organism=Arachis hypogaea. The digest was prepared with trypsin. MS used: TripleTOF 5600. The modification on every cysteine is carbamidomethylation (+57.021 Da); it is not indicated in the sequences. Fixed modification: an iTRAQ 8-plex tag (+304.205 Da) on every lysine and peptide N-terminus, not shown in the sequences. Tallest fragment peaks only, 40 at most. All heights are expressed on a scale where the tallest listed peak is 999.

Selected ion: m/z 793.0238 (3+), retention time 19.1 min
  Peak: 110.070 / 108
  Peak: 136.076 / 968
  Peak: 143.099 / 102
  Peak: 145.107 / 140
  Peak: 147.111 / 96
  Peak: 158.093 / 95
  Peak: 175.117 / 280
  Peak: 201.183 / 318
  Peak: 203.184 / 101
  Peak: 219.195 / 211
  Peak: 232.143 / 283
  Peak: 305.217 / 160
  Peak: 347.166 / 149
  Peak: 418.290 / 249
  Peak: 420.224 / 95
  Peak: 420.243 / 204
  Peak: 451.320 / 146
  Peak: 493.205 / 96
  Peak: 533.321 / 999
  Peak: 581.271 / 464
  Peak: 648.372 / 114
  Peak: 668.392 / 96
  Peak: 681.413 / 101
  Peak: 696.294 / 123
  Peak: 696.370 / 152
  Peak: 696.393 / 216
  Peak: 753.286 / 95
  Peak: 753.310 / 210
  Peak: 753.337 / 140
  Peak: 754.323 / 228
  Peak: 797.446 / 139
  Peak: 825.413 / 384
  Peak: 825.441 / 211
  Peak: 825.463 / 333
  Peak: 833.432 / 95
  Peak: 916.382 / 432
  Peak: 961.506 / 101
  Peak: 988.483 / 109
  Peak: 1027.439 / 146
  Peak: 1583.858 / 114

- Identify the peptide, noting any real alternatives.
  LDYEYGGSGSQYGDAYGDR
Assignment confidence: high

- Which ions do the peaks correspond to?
  immonium Y: 136.08
y1-NH3+: 158.09
y1+: 175.12
y3+: 347.17
b1+: 418.29
y4-NH3+: 493.21
b2+: 533.32
y5+: 581.27
a3+: 668.39
y6+: 696.29
b3+: 696.39
y7+: 753.31
b4+: 825.44
y8+: 916.38
b5+: 988.48

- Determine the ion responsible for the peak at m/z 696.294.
  m/z 696.294: y6+, the last 6 residues (DAYGDR), charge 1+.

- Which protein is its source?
  RRM domain-containing protein (Ahy_B09g095331, A0A444XDJ1), residues 705 to 723; it is shared, with other genes numbering 2.

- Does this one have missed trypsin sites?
  No missed sites.